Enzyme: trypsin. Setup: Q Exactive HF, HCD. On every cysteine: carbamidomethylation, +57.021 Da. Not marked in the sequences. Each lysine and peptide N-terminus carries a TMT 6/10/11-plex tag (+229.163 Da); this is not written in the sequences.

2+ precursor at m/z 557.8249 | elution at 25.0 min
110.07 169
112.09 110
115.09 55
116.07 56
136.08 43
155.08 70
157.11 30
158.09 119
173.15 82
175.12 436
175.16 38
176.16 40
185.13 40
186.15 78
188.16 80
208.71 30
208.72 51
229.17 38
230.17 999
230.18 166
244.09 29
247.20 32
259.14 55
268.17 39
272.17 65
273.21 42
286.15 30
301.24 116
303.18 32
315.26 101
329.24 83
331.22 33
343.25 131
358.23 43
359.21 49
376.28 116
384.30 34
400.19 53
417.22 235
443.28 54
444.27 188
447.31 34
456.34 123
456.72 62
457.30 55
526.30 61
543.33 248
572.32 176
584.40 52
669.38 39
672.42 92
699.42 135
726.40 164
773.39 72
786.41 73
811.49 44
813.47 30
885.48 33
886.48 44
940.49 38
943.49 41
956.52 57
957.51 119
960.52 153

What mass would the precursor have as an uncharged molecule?
Result 1113.635 Da; calc: (m/z − 1.00728) × 2.

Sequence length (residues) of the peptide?
The peptide has 9 residues.

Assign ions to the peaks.
m/z 112.09: imm. R-NH3
m/z 157.11: y1-H2O
m/z 158.09: y1-NH3
m/z 175.12: y1
m/z 230.17: tag ion
m/z 244.09: int(GGE)
m/z 259.14: y2-NH3
m/z 268.17: int(PGI)
m/z 301.24: a1
m/z 329.24: b1
m/z 443.28: b3
m/z 526.30: y5-NH3
m/z 543.33: y5
m/z 572.32: b4
m/z 669.38: b5
m/z 726.40: b6
m/z 786.41: y8

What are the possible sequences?
VGGEPGITR (99%)

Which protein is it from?
Mitochondrial ribosome-associated GTPase 1 (MTG1, Q9BT17), residues 176 to 184.

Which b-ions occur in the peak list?
b1, b3, b4, b5 and b6.